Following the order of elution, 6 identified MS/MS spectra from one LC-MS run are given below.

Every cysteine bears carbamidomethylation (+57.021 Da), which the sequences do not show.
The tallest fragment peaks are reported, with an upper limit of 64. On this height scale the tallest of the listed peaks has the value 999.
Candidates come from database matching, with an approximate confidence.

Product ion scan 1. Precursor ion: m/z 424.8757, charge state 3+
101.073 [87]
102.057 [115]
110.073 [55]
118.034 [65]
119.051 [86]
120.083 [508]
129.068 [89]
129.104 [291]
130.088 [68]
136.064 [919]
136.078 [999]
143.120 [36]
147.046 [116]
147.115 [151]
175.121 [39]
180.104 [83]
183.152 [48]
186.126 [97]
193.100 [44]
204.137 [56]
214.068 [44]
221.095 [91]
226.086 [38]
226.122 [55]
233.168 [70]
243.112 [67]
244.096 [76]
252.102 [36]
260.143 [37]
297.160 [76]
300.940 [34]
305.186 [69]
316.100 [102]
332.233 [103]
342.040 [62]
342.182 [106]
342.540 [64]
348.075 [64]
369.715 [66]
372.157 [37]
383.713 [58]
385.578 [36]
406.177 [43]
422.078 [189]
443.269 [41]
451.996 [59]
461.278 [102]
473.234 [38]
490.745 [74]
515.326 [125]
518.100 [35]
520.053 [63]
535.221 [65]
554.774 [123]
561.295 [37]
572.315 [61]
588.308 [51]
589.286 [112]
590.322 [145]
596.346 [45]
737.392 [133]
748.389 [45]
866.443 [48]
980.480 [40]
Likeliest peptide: YGANEFEEGKK with an M+1 precursor - 0.98
Identified fragments: 102.057 is Imm-E; 120.083 is Imm-F; 129.104 is y(1)-18; 130.088 is y(1)-17; 136.078 is Imm-Y; 147.115 is y(1); 193.100 is a(2); 221.095 is b(2); 243.112 is int(GAN); 332.233 is y(3); 372.157 is int(GANE); 406.177 is b(4); 443.269 is y(4)-18; 461.278 is y(4); 490.745 is y(8)^2; 535.221 is b(5); 554.774 is y(10)^2; 572.315 is y(5)-18; 590.322 is y(5); 737.392 is y(6); 866.443 is y(7); 980.480 is y(8)

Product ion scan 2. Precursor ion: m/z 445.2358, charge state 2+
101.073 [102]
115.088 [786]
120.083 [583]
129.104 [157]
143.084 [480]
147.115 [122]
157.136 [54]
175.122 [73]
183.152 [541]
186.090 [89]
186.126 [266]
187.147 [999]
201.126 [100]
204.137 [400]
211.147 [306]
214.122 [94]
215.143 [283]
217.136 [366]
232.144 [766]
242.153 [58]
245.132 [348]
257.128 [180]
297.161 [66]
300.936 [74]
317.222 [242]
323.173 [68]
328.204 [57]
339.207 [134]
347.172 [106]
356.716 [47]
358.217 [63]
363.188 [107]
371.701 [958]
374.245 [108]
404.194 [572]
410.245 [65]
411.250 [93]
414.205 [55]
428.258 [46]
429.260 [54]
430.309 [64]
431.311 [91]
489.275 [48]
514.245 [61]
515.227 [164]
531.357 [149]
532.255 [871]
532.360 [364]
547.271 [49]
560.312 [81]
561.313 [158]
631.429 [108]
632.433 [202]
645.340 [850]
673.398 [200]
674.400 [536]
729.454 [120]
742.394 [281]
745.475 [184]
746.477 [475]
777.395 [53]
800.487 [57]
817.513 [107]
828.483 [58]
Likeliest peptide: FPLQGN[+0.9840]GR - 0.99
Identified fragments: 101.073 is Imm-Q; 120.083 is Imm-F; 175.122 is y(1); 183.152 is int(PL-28); 186.090 is int(QG); 211.147 is int(PL); 217.136 is a(2); 232.144 is y(2); 242.153 is int(LQ); 245.132 is b(2); 323.173 is y(6)^2; 339.207 is int(PLQ); 347.172 is y(3); 358.217 is b(3); 363.188 is y(7)-17^2; 371.701 is y(7)^2; 404.194 is y(4); 414.205 is int(LQGN[+0.9840]); 515.227 is y(5)-17; 532.255 is y(5); 645.340 is y(6); 742.394 is y(7)

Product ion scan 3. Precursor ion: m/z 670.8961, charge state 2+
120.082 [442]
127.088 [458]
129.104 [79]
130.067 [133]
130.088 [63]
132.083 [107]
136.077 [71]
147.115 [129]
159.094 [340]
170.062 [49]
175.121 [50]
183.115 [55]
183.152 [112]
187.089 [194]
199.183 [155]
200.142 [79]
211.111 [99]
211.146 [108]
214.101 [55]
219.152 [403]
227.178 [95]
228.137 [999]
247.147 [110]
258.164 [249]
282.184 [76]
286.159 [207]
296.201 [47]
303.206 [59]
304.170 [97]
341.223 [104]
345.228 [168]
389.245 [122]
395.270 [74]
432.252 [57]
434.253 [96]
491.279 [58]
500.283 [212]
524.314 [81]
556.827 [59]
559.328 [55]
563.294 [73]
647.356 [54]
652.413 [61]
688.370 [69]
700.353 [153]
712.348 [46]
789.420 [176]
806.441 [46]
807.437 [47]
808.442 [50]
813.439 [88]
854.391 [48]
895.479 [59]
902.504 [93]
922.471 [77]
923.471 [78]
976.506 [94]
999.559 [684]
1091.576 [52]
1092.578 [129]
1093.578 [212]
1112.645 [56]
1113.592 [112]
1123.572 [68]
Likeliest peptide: LNLPLTEVDGLR with an M+1 precursor - 0.99
Identified fragments: 175.121 is y(1); 200.142 is a(2); 211.111 is b(2)-17; 228.137 is b(2); 341.223 is b(3); 345.228 is y(3); 491.279 is y(9)-18^2; 500.283 is y(9)^2; 556.827 is y(10)^2; 559.328 is y(5); 652.413 is b(6); 688.370 is y(6); 789.420 is y(7); 902.504 is y(8); 999.559 is y(9); 1112.645 is y(10)

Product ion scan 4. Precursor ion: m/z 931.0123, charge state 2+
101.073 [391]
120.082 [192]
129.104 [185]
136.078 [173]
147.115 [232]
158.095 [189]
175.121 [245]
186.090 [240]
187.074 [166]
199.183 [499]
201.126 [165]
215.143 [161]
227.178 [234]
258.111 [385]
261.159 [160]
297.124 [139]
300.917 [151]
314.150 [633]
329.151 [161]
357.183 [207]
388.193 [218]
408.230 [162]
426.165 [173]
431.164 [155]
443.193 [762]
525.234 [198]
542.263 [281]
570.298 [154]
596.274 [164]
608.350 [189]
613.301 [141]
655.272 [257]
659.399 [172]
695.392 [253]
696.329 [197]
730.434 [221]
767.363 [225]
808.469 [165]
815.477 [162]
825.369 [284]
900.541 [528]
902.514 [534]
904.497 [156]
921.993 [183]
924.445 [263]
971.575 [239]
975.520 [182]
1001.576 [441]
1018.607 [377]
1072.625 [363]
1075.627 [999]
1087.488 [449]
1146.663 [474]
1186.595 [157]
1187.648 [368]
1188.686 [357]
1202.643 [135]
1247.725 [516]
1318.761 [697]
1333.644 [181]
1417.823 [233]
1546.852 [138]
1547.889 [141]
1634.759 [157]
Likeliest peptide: NAQEVATAGPILSSLFNK with an M+1 precursor - 0.99
Identified fragments: 101.073 is Imm-Q; 120.082 is Imm-F; 129.104 is y(1)-18; 147.115 is y(1); 158.095 is a(2); 186.090 is b(2); 199.183 is int(IL-28); 201.126 is int(LS); 227.178 is int(IL); 258.111 is int(QE); 261.159 is y(2); 297.124 is b(3)-17; 314.150 is b(3); 329.151 is int(AQE); 357.183 is int(QEV); 408.230 is y(3); 426.165 is b(4)-17; 443.193 is b(4); 525.234 is b(5)-17; 542.263 is b(5); 596.274 is b(6)-17; 608.350 is y(5); 613.301 is b(6); 808.469 is y(7); 921.993 is parent-17^2; 1001.576 is y(9)-17; 1018.607 is y(9); 1075.627 is y(10); 1146.663 is y(11); 1247.725 is y(12); 1318.761 is y(13); 1417.823 is y(14)

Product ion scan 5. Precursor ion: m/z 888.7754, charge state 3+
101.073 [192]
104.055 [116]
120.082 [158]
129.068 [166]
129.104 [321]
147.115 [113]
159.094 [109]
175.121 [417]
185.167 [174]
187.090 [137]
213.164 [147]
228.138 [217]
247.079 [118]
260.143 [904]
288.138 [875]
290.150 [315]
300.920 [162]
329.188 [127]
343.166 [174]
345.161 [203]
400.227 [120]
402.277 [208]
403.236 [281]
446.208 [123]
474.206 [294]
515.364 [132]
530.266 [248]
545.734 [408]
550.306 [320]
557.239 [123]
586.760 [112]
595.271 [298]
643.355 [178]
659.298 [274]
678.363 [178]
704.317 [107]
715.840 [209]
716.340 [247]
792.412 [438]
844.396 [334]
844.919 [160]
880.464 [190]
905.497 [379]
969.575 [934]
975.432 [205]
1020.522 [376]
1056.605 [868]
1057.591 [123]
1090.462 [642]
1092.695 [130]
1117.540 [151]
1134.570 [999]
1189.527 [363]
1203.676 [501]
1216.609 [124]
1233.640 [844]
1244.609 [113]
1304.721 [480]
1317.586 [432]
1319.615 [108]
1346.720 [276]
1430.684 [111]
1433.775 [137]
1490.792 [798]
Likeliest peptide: KAEASNDQMDVQIVNDLNQFLDR with an M+1 precursor - 0.99
Identified fragments: 101.073 is Imm-Q; 104.055 is Imm-M; 120.082 is Imm-F; 175.121 is y(1); 185.167 is int(IV-28); 213.164 is int(IV); 228.138 is int(VQ); 247.079 is int(MD); 290.150 is y(2); 329.188 is b(3); 343.166 is int(DVQ); 400.227 is b(4); 403.236 is y(3); 474.206 is int(QMDV); 545.734 is b(10)^2; 550.306 is y(4); 586.760 is b(11)-17^2; 595.271 is b(11)^2; 659.298 is b(12)^2; 678.363 is y(5); 715.840 is b(13)^2; 716.340 is b(7); 792.412 is y(6); 844.396 is b(8); 905.497 is y(7); 975.432 is b(9); 1020.522 is y(8); 1090.462 is b(10); 1117.540 is y(9)-17; 1134.570 is y(9); 1189.527 is b(11); 1216.609 is y(10)-17; 1233.640 is y(10); 1317.586 is b(12); 1346.720 is y(11); 1430.684 is b(13)

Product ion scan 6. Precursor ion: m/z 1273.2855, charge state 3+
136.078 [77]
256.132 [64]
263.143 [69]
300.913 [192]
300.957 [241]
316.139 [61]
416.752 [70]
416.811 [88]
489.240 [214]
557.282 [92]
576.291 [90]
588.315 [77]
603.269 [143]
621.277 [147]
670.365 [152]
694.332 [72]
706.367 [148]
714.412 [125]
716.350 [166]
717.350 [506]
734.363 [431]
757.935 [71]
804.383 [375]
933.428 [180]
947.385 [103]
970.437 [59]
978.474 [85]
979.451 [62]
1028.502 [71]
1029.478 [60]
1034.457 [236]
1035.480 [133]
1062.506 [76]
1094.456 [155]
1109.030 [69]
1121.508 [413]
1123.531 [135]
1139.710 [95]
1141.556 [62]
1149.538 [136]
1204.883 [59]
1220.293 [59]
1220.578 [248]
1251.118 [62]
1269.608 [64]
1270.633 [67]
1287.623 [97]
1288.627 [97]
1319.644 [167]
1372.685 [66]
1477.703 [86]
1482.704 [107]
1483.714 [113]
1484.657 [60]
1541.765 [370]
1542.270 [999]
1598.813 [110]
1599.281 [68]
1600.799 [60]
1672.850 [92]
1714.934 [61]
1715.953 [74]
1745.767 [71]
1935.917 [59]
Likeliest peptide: VVGSYGSEFTLFGGDDNPLYDVYVVSTESPQDTEK with an M+3 precursor - 0.85
Identified fragments: 136.078 is Imm-Y; 489.240 is int(PLYD); 603.269 is y(5)-17; 717.350 is y(6); 804.383 is y(7); 933.428 is y(8); 978.474 is y(17)-17^2; 1034.457 is y(9); 1121.508 is y(10); 1220.578 is y(11); 1269.608 is b(12)-18; 1287.623 is b(12); 1288.627 is b(12) iso1; 1319.644 is y(12); 1482.704 is y(13); 1483.714 is y(13) iso1; 1745.767 is b(17)

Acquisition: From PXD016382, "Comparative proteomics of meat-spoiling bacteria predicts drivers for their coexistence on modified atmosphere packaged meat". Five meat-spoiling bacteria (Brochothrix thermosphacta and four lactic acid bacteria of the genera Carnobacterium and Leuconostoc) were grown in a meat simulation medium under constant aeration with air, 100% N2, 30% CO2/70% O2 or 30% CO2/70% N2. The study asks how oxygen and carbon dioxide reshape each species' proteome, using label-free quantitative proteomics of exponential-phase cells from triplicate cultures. Conditions of this sample: material: bacterial cells; medium: meat simulation medium; time: exponential growth phase. The proteins had been digested by trypsin. Instrument and fragmentation method: Q Exactive HF-X, HCD.